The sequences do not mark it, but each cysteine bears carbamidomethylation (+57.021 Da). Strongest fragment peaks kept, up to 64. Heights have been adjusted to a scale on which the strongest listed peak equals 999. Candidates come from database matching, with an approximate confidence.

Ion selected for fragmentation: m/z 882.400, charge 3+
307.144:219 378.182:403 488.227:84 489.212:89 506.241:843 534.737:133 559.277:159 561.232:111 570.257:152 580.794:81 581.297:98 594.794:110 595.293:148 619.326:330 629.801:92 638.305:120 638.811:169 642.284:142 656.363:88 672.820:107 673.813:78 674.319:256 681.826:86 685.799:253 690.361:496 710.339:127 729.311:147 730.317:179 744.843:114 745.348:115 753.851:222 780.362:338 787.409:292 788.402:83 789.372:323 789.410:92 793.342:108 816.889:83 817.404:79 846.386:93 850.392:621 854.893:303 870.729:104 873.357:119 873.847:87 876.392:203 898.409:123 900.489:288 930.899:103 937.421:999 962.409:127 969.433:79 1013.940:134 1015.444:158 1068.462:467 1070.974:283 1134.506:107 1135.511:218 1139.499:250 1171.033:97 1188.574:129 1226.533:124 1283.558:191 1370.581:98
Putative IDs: {"LLKDEGMLCGASSGSAMSCAIQACK": "weak, 50%", "LIKDEGMLCGASSGSAMSCAIQACK": "weak, 50%"}
Measured neutral mass: 2644.178 Da
What each peak is for the leading candidate: y2 307.144, y3 378.182, y4-H2O 488.227, y4-NH3 489.212, y4 506.241, y9^2+ 534.737, b10^2+ 559.277, y10^2+ 570.257, b11^2+ 594.794, b11^2+ M+1 595.293, y5 619.326, b12-NH3^2+ 629.801, b12^2+ 638.305, b12^2+ M+1 638.811, y12^2+ 642.284, b6 656.363, b13-H2O^2+ 672.820, b13^2+ 681.826, y13^2+ 685.799, y6 690.361, b14^2+ 710.339, y14^2+ 729.311, b15-H2O^2+ 744.843, b15-NH3^2+ 745.348, b15^2+ 753.851, b16-H2O^2+ 780.362, b7 787.409, b16^2+ 789.372, y16^2+ 793.342, b17-NH3^2+ 846.386, y7 850.392, b17^2+ 854.893, y17^2+ 873.357, prec-H2O^3+ 876.392, b18^2+ 898.409, b8 900.489, y8 937.421, b20^2+ 1013.940, y9 1068.462, b22^2+ 1134.506, y10 1139.499, b11 1188.574, y11 1226.533, y12 1283.558, y13 1370.581

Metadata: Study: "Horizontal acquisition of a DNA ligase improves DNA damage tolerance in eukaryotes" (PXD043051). Species sampled: Adineta vaga. Sample details: material: whole animal soluble protein extract. Proteolysis: trypsin. Mass spectrometer used: timsTOF Pro.